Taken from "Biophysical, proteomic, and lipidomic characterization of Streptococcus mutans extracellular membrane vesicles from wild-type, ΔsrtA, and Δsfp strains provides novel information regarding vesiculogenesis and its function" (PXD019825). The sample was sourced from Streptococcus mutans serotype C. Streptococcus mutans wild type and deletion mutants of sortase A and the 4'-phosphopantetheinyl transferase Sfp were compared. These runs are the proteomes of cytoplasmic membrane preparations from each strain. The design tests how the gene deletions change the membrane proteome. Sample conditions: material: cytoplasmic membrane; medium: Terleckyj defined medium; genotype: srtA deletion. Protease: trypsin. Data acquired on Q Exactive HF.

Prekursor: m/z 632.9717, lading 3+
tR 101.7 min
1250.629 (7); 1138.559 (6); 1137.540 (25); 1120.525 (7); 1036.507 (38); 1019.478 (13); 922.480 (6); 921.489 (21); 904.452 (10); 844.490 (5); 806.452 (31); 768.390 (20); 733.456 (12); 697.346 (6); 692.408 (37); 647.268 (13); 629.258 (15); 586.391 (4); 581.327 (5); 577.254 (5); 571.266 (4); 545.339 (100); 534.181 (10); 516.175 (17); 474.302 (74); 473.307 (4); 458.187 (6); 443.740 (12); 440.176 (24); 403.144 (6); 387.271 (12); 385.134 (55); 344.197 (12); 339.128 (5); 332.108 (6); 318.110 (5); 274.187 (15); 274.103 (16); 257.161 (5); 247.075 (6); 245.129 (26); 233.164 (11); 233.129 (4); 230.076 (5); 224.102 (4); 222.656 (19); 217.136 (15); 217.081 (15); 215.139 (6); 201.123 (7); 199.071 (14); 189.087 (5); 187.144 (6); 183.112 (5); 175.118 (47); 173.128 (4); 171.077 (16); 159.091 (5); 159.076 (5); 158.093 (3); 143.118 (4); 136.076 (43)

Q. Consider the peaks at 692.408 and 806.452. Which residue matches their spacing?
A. Difference 114.044, in line with asparagine (N) (residue mass 114.043).

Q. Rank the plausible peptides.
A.
* ESADMILTDDNFASIVR	99%

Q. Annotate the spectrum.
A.
* 158.09 = y1-NH3
* 159.08 = internal SA
* 173.13 = internal SI-CO
* 175.12 = y1
* 183.11 = internal SI-H2O
* 187.14 = internal LT-CO
* 189.09 = a2
* 199.07 = b2-H2O
* 201.12 = internal SI
* 215.14 = internal LT
* 217.08 = b2
* 217.14 = internal MI-CO
* 230.08 = internal DN
* 245.13 = internal MI
* 247.08 = internal DM
* 257.16 = y2-NH3
* 274.10 = internal SAD
* 274.19 = y2
* 318.11 = internal ADM
* 332.11 = internal TDD
* 385.13 = b4-H2O
* 387.27 = y3
* 403.14 = b4
* 474.30 = y4
* 516.18 = b5-H2O
* 534.18 = b5
* 545.34 = y5
* 629.26 = b6-H2O
* 647.27 = b6
* 692.41 = y6
* 806.45 = y7
* 904.45 = y8-NH3
* 921.49 = y8
* 1019.48 = y9-NH3
* 1036.51 = y9
* 1120.53 = y10-NH3
* 1137.54 = y10
* 1250.63 = y11